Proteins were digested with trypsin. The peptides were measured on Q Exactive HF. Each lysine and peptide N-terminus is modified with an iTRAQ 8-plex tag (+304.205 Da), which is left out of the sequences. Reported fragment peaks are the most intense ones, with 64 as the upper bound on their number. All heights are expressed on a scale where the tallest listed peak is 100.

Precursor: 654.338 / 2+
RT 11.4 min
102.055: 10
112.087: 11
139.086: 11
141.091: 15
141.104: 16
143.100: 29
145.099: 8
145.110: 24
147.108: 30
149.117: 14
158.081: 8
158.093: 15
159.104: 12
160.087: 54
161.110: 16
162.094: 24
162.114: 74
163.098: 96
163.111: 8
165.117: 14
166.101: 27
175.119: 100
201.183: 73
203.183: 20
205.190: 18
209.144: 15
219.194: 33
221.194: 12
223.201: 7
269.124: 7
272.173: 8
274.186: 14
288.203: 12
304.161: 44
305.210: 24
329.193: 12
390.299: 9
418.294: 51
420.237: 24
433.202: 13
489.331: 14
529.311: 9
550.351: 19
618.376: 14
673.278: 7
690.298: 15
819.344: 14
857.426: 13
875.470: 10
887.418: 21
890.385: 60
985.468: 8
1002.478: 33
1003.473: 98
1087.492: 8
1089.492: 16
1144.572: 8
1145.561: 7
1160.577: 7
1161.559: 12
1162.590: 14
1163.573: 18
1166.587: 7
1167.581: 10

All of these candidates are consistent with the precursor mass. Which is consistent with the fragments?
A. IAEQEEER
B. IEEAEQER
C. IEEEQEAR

A

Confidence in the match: 99%
Peaks accounted for:
y1 175.119
y2 304.161
y3 433.202
y5 690.298
y6 819.344
y7 890.385
b1 418.294
b2 489.331
b3 618.376
b5 875.470
y1-NH3 158.093
y5-NH3 673.278
a1 390.299
imm. E 102.055
imm. R-NH3 112.087
cleaved tag 305.210